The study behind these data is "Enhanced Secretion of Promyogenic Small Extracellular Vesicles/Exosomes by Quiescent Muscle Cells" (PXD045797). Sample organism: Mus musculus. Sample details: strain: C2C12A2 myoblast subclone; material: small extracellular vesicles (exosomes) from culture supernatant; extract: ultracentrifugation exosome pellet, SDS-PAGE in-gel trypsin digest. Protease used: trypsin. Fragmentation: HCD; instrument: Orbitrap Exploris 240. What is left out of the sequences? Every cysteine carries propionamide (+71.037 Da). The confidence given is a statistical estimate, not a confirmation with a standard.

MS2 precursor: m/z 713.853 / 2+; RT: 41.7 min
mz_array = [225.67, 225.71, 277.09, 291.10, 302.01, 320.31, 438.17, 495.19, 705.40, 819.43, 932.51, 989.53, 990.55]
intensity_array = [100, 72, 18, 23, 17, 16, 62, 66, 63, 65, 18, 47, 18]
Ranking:
- (+27.99)-DFFGINPISNFK - 40%
Fragment matches: 291.10 is b2 | 438.17 is b3 | 495.19 is b4 | 705.40 is y6 | 819.43 is y7 | 932.51 is y8 | 989.53 is y9